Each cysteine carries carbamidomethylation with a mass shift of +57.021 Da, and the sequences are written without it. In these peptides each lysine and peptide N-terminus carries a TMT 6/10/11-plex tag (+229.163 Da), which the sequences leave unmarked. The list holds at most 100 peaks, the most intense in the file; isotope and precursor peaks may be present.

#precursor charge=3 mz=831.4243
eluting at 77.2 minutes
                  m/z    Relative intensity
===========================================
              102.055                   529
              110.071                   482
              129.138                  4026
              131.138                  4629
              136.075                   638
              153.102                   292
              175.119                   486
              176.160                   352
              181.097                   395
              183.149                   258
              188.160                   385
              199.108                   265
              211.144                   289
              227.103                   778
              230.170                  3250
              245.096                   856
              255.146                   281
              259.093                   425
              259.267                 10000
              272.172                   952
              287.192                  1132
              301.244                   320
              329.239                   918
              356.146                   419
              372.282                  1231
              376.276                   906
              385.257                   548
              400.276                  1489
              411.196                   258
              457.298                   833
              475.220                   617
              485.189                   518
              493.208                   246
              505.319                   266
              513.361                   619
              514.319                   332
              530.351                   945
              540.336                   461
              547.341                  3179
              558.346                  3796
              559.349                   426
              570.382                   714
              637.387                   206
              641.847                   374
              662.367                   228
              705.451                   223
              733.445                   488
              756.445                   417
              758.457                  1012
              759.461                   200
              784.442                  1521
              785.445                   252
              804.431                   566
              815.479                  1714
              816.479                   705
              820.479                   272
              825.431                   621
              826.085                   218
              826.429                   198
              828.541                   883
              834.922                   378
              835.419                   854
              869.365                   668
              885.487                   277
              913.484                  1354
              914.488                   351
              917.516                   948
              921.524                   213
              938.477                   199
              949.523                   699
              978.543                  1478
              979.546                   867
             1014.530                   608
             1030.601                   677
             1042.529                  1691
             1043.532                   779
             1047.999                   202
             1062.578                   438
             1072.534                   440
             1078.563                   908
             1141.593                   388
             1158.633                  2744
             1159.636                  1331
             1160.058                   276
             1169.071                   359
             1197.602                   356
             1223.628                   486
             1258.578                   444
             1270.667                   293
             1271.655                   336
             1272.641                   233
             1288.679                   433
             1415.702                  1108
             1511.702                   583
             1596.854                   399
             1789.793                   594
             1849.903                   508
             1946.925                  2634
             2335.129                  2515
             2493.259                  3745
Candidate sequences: {"VAGTPEEEVEPM[Oxidation]YGPLYLPR": "99%"}
PTMs: oxidation on M12 | Chemical formula: C110[13C]4H175N24[15N]O35S | Calculated monoisotopic mass: 2491.2508 Da | Share of listed intensity explained: 48% | Bond coverage: 14 of 19 | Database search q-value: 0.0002 | Protein: Sulfite reductase [NADPH] hemoprotein beta-component (cysI, O32213) | Location: 195-214 | Order taken from the database: P5-E6, E10-M12, P15-Y17
Identified fragments: E immonium at 102.055, tag reporter at 129.138, tag reporter at 131.138, Y immonium at 136.075, y(1) at 175.119, intact tag at 230.170, y(2)-NH3 at 255.146, y(2) at 272.172, a(1) at 301.244, b(1) at 329.239, internal-PEE at 356.146, a(2) at 372.282, y(3) at 385.257, b(2) at 400.276, b(3) at 457.298, internal-PEEE at 485.189, a(4) at 530.351, b(4)-H2O at 540.336, b(4) at 558.346, b(4) M+1 at 559.349, b(5)-H2O at 637.387, a(6) at 756.445, y(6) at 758.457, y(6) M+1 at 759.461, b(6) at 784.442, b(6) M+1 at 785.445, y(7) at 815.479, y(7) M+1 at 816.479, a(7) at 885.487, b(7) at 913.484, b(7) M+1 at 914.488, y(8) at 978.543, y(8) M+1 at 979.546, a(8) at 1014.530, b(8) at 1042.529, b(8) M+1 at 1043.532, b(9) at 1141.593, y(10)-CH4SO at 1158.633, y(10)-CH4SO M+1 at 1159.636

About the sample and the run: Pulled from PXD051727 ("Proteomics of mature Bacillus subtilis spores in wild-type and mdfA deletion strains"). Organism(s): Bacillus subtilis PY79. For digestion, trypsin was used. Tandem mass spectra were obtained on Orbitrap Fusion.